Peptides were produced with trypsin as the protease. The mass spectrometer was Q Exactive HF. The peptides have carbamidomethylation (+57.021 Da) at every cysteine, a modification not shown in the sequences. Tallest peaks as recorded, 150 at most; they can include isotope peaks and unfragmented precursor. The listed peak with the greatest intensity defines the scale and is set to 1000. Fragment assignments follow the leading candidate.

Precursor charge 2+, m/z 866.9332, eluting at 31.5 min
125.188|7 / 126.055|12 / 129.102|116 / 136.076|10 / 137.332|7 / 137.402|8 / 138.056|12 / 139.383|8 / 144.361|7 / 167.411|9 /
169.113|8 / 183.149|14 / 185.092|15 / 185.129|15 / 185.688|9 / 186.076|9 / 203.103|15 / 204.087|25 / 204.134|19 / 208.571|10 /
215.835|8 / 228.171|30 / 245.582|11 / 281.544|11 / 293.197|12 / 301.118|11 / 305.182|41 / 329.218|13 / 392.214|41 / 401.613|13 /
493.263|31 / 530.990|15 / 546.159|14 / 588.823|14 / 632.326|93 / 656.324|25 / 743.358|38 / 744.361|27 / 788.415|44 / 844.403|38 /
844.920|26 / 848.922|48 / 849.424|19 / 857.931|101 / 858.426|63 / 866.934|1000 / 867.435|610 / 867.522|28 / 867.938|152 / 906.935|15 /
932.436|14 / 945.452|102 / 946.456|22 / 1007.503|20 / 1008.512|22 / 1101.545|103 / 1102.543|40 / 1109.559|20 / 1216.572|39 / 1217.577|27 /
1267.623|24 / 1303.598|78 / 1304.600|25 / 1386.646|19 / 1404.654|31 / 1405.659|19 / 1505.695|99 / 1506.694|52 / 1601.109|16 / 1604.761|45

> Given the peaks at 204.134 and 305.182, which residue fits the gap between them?
Gap 101.048: threonine (T), residue mass 101.048.

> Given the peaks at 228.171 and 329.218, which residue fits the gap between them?
With a residue mass of 101.048, threonine (T) matches the gap of 101.047.

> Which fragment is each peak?
y2 +GK (204.134), y3 +T (305.182), y4 +S (392.214), y5 +T (493.263), y6 +Y (656.324), y7 +S (743.358), y8 +T (844.403), y9 +T (945.452), y11 +GV (1101.545), y12 +D (1216.572), y13 +S (1303.598), y14 +T (1404.654), y15 +T (1505.695), y16 +V (1604.761), b2 +KV (228.171), b3 +T (329.218), b6 +TSD (632.326), b8 +GV (788.415), y1-H2O (129.102), y14-H2O (1386.646), prec-H2O²⁺ (857.931), prec²⁺ (866.934), int TT-H2O (185.092), int TT (203.103), imm(Y) (136.076), y7 13C (744.361), prec-H2O²⁺ 13C (858.426), prec²⁺ 13C (867.435), prec²⁺ 13C2 (867.938), y9 13C (946.456), y11 13C (1102.543), y12 13C (1217.577), y13 13C (1304.600), y14 13C (1405.659), y15 13C (1506.694)

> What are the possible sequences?
KVTTSDGVTTSYTSTGK [99%]

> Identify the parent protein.
Multimodular transpeptidase-transglycosylase (mrcA, A0A0G9FBS7, Lactiplantibacillus plantarum), residues 517 to 533 (not unique: other genes encoding it, 2).

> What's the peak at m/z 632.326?
Ion b6 is the peak at m/z 632.326: the first 6 residues (KVTTSD), charge 1+.

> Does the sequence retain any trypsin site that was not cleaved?
1 skipped, after K1.